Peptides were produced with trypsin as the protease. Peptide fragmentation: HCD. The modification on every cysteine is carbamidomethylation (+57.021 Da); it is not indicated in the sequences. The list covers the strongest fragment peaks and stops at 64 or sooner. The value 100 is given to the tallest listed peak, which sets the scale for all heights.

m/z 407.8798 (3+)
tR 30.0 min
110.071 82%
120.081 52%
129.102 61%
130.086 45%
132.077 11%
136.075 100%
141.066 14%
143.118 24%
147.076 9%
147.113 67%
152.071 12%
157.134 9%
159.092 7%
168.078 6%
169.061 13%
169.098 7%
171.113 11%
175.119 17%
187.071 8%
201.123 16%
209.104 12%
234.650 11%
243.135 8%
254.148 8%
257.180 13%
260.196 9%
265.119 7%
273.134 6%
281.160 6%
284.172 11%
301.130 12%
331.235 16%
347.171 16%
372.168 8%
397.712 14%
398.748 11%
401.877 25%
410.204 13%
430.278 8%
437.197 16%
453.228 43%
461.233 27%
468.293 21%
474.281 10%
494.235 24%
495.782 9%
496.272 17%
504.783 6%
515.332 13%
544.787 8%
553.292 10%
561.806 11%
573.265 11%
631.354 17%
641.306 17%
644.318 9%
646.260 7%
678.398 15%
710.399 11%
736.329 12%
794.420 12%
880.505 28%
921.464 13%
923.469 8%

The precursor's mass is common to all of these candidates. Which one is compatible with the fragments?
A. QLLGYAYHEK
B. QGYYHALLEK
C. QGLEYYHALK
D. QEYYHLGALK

C.

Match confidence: 99%
Fragment assignments:
* 110.07 = imm(H)
* 129.10 = y1-H2O
* 130.09 = y1-NH3
* 136.08 = imm(Y)
* 143.12 = GL-CO internal
* 147.11 = y1
* 168.08 = b2-H2O
* 169.06 = b2-NH3
* 171.11 = GL internal
* 209.10 = HA internal
* 234.65 = y4²⁺
* 243.14 = LE internal
* 260.20 = y2
* 273.13 = YH-CO internal
* 281.16 = b3-H2O
* 301.13 = YH internal
* 331.24 = y3
* 372.17 = YHA internal
* 397.71 = y6²⁺
* 401.88 = precursor-H2O³⁺
* 410.20 = b4-H2O
* 437.20 = b7-H2O²⁺
* 453.23 = y7-H2O²⁺
* 468.29 = y4
* 573.27 = b5-H2O
* 631.35 = y5
* 736.33 = b6-H2O
* 794.42 = y6
* 923.47 = y7